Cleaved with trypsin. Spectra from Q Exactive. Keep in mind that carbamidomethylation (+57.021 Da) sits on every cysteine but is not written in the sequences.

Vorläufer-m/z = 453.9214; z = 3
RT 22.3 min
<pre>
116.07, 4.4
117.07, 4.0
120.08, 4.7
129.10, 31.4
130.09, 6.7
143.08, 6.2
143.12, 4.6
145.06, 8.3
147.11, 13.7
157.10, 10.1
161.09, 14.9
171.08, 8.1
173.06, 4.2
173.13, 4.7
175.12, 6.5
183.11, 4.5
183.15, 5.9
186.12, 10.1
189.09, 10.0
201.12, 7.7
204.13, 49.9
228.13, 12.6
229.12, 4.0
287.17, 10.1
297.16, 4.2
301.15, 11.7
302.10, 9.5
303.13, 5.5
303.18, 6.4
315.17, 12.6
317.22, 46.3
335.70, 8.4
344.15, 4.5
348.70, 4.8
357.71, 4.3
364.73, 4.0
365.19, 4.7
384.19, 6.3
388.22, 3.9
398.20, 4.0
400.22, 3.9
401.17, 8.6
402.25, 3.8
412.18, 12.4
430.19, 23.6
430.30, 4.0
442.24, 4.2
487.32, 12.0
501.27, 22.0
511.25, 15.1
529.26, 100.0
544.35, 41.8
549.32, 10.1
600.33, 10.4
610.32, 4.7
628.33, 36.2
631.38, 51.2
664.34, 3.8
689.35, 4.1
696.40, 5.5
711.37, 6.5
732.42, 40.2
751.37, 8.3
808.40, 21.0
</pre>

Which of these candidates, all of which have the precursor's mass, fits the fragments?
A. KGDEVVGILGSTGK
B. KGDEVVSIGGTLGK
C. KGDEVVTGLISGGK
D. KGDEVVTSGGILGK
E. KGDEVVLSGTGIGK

(D)
Per candidate, the matched b and y ions number 8 for A, 9 for B, 10 for C, 14 for D and 9 for E.

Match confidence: very strong
Peak labels: internal SG-CO = 117.07 | y1-H2O = 129.10 | y1-NH3 = 130.09 | internal SG = 145.06 | y1 = 147.11 | internal TS-CO = 161.09 | internal TS-H2O = 171.08 | internal GD = 173.06 | internal VT-CO = 173.13 | internal VT-H2O = 183.11 | b2 = 186.12 | internal TS = 189.09 | internal VT = 201.12 | y2 = 204.13 | internal GGI = 228.13 | internal EV = 229.12 | b3 = 301.15 | internal GDE = 302.10 | internal TSGG = 303.13 | internal SGGI = 315.17 | y3 = 317.22 | internal DEV = 344.15 | y8-H2O++ = 357.71 | b7++ = 365.19 | internal GDEV = 401.17 | b4-H2O = 412.18 | b4 = 430.19 | y4 = 430.30 | y5 = 487.32 | a5 = 501.27 | b5-H2O = 511.25 | b5 = 529.26 | y6 = 544.35 | a6 = 600.33 | b6-H2O = 610.32 | b6 = 628.33 | y7 = 631.38 | b7-H2O = 711.37 | y8 = 732.42